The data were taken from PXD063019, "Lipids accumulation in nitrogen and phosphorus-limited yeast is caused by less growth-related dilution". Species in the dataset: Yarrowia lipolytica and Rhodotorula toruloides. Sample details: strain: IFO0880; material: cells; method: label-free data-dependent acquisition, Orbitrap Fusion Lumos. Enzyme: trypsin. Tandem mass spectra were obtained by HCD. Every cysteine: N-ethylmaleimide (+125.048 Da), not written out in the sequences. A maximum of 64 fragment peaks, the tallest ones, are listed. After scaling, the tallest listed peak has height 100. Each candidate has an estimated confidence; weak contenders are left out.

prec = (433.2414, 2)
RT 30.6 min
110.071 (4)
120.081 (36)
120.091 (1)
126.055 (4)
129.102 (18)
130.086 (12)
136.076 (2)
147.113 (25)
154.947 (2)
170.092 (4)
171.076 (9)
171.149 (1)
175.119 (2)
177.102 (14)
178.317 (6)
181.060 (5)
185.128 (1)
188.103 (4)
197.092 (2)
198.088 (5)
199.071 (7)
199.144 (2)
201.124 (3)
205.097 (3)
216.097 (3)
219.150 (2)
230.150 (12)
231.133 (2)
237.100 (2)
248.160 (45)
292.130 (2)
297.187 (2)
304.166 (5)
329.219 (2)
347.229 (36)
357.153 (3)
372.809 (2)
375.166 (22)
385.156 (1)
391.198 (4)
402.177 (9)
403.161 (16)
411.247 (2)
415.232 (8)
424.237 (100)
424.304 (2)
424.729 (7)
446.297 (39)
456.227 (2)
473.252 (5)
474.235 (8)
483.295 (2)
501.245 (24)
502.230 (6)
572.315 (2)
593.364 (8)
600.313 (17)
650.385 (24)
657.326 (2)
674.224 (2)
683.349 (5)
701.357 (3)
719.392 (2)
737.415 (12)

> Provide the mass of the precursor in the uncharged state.
It is 864.468 Da, since (m/z − 1.00728) × 2 gives that value.

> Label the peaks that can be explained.
147.113 y1, 248.160 y2, 347.229 y3, 446.297 y4, 593.364 y5, 297.187 y5²⁺, 650.385 y6, 737.415 y7, 216.097 b2, 129.102 y1-H2O, 130.086 y1-NH3, 230.150 y2-H2O, 231.133 y2-NH3, 329.219 y3-H2O, 198.088 b2-H2O, 199.071 b2-NH3, 402.177 b4-H2O, 403.161 b4-NH3, 501.245 b5-H2O, 502.230 b5-NH3, 600.313 b6-H2O, 701.357 b7-H2O, 188.103 a2, 424.237 precursor-H2O²⁺, 424.729 precursor-NH3²⁺, 171.149 internal-VV-CO, 177.102 internal-GF-CO, 199.144 internal-VV, 201.124 internal-VT, 205.097 internal-GF, 292.130 internal-SGF, 304.166 internal-GFV, 391.198 internal-SGFV, 120.081 immonium F

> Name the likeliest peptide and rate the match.
QSGFVVTK, confident

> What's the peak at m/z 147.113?
Identity of m/z 147.113: y1 - the last residue (K), charge 1+.

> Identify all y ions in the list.
y1, y2, y3, y4, y5, y6 and y7.